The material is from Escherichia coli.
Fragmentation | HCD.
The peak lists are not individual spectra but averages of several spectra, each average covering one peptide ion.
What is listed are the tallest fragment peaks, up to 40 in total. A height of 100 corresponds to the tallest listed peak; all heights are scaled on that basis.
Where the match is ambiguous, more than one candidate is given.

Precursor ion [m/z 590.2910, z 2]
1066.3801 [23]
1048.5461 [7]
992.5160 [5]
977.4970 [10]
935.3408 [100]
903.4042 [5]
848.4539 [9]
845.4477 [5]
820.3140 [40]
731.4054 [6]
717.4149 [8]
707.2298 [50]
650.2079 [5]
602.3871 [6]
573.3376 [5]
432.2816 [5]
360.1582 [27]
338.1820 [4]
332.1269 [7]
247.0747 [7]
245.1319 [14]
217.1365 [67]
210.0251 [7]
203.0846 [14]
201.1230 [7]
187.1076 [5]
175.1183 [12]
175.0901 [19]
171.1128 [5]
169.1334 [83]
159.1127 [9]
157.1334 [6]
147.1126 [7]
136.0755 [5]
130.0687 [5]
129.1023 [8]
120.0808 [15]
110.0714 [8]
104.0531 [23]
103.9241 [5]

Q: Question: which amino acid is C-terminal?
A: K = lysine.

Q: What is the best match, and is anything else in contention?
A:
* MAEMDGIATLK (high, 99%)

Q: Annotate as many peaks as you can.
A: y1+ 147.11, y4+ 432.28, y6+ 602.39, y7+ 717.41, y8+ 848.45, y9+ 977.50, b2+ 203.08, b3+ 332.13, y1-H2O+ 129.10, a2+ 175.09, immonium M 104.05

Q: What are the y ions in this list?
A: y1, y4, y6, y7, y8 and y9.

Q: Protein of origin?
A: Transcriptional regulatory protein ZraR (zraR, P14375), residues 59 to 69.

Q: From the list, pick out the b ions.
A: b2 and b3.

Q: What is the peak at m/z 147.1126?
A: Peak m/z 147.1126 -> y1+: the last residue (K), charge 1+.